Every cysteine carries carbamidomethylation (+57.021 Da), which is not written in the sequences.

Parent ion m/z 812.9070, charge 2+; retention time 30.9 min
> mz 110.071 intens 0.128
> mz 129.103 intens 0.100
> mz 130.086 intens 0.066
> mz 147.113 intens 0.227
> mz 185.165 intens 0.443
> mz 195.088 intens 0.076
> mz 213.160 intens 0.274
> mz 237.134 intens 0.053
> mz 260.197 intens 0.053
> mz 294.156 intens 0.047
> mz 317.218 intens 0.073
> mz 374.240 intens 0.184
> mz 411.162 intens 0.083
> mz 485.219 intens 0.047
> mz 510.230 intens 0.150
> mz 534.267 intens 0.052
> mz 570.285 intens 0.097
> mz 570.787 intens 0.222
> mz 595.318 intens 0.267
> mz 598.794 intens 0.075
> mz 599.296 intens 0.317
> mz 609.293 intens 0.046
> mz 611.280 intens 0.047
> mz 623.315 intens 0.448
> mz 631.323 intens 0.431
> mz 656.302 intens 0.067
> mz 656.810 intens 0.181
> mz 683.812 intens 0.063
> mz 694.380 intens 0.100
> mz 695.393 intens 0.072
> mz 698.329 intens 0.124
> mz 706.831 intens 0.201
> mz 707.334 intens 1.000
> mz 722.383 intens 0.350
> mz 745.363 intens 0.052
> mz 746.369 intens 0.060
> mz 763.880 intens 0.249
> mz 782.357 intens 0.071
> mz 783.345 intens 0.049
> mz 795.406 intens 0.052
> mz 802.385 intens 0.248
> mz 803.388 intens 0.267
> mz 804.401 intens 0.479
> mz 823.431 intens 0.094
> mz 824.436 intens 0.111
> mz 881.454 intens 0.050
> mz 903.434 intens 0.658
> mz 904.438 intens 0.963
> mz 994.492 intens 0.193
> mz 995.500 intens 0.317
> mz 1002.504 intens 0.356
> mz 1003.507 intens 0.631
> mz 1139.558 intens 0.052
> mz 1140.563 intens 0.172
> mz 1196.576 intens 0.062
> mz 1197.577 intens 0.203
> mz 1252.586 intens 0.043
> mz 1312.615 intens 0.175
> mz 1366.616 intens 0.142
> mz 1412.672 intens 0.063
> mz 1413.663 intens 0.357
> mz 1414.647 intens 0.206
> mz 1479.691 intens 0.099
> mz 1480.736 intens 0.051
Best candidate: VITDGHVTGNPCGGIK
Estimated confidence: 0.99
Other candidates: none in contention
Elemental formula: C68H113N21O23S
Calculated mass: 1623.8039 Da
Precursor mass error: -2.7 ppm
Share of listed intensity explained: 48%
Cleavages seen: 14 of 15
Protein's organism: Rattus norvegicus
Measured neutral mass: 1623.799 Da
Order taken from the database: V1-I2
Ion assignments: 903.434 is y9 | 804.401 is precursor-17^2+ | 623.315 is b6 | 185.165 is a2 | 631.323 is y6 | 1002.504 is y10 | 722.383 is b7 | 213.160 is b2 | 595.318 is a6 | 802.385 is y8 | 147.113 is y1 | 706.831 is y14^2+ | 994.492 is b10 | 374.240 is y4 | 110.071 is imm H | 129.103 is y1-18 | 570.285 is y11^2+ | 823.431 is b8 | 411.162 is TDGH internal | 195.088 is GH internal | 598.794 is y12^2+ | 317.218 is y3 | 656.302 is y13^2+ | 130.086 is y1-17 | 1412.672 is y14 | 1196.576 is y12 | 237.134 is HV internal | 260.197 is y2 | 745.363 is y7 | 1139.558 is y11 | 534.267 is y5 | 485.219 is PCGGI internal | 294.156 is GHV internal

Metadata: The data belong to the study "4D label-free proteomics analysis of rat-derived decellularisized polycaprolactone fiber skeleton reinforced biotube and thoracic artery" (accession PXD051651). Biological source: Rattus norvegicus. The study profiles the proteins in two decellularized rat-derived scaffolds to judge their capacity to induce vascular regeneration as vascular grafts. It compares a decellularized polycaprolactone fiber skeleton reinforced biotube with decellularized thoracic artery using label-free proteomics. enzyme=trypsin. Fragment spectra were generated by HCD and measured on Orbitrap Fusion.